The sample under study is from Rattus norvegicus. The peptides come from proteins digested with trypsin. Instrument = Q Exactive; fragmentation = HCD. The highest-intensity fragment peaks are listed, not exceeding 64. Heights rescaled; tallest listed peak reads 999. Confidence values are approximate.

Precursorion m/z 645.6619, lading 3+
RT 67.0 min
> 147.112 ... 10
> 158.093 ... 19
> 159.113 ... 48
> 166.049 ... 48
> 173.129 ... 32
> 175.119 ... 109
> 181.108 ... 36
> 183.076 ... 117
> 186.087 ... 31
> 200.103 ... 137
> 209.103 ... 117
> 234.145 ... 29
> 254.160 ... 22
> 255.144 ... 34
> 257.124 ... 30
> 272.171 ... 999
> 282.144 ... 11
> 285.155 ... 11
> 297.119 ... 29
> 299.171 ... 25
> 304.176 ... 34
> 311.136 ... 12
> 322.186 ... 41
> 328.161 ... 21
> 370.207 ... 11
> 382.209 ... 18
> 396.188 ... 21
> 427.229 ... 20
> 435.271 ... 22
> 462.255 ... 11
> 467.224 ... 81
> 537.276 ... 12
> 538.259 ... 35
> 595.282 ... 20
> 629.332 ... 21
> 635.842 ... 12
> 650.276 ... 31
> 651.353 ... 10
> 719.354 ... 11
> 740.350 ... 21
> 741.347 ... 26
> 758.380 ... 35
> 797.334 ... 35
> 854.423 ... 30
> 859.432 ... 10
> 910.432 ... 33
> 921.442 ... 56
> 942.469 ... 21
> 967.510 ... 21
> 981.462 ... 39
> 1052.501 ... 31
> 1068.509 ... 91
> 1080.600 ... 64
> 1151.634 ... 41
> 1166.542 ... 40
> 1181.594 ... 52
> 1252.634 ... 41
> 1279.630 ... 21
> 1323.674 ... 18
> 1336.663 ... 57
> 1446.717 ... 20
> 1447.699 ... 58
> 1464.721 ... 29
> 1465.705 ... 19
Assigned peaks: {"y(1) +R": 175.119, "y(2) +P": 272.171, "y(5) +NKD": 629.332, "y(6) +E": 758.380, "y(7) +Y": 921.442, "y(8) +F": 1068.509, "y(9) +L": 1181.594, "y(10) +A": 1252.634, "y(11) +A": 1323.674, "y(12)++ +N": 719.354, "b(2) +AQ": 200.103, "b(3) +Q": 328.161, "y(1)-NH3": 158.093, "y(2)-H2O": 254.160, "y(2)-NH3": 255.144, "y(6)-NH3": 741.347, "y(15)-H2O++": 859.432, "b(2)-NH3": 183.076, "b(3)-NH3": 311.136, "b(6)-NH3": 595.282, "QG internal": 186.087, "QQ internal": 257.124, "GLN internal": 285.155, "QGL internal": 299.171, "LNAA internal": 370.207, "QQGL internal": 427.229}
Assignment: AQQGLNAALFYENKDPR
Certainty: very strong, 99%
Mods: none; Molecular formula: C85H131N25O27; Calculated mass: 1933.9646 Da; Matched intensity: 61%; Backbone bonds with an ion: 12 of 16; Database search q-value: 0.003; Measured neutral mass: 1933.964 Da; Peptide ends: one end was not made by the enzyme